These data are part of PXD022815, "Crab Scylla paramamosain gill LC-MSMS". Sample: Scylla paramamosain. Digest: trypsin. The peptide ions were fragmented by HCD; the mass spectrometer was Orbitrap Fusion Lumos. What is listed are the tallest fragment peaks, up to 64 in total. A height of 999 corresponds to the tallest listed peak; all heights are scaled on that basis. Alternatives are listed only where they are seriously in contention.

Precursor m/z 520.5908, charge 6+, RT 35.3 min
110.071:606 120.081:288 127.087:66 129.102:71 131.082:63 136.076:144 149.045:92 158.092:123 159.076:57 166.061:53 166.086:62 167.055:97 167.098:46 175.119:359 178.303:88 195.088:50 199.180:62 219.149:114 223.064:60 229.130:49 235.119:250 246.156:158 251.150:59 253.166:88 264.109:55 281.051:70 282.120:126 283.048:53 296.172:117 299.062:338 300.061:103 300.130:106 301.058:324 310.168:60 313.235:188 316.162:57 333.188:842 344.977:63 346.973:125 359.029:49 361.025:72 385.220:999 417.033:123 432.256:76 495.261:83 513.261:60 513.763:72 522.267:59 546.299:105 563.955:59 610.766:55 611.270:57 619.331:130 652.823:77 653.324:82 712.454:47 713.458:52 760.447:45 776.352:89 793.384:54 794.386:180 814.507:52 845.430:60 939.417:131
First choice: IRDPHLEQLSHTFNPLSGHYDDGGVSAR [90%]
Modified residues: none
Calculated mass: 3117.5017 Da
Precursor error: -0.2 ppm
Bonds covered: 11 of 27
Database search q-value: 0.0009
Protein: Tyrosinase copper-binding domain-containing protein (O3P69_015363, A0AAW0T582)
Neutral mass: 3117.501 Da
Stretches of unproven order: I1-D3, P4-H5, L6-Q8, L9-L16, S17-H19
Annotation:
- y1, 175.119
- y2, 246.156
- y3, 333.188
- y3²⁺, 167.098
- y4, 432.256
- y6, 546.299
- y8, 776.352
- y9, 939.417
- y12²⁺, 610.766
- b3, 385.220
- b5, 619.331
- b5²⁺, 310.168
- b8²⁺, 495.261
- y1-NH3, 158.092
- y2-NH3, 229.130
- y3-NH3, 316.162
- b2-NH3, 253.166
- b2-NH3²⁺, 127.087
- int SA-CO, 131.082
- int SA, 159.076
- int GH, 195.088
- int PH, 235.119
- int HL, 251.150
- int SGH-H2O, 264.109
- int SGH, 282.120
- Imm-H, 110.071
- Imm-F, 120.081
- Imm-Y, 136.076
- y12²⁺ isotope, 611.270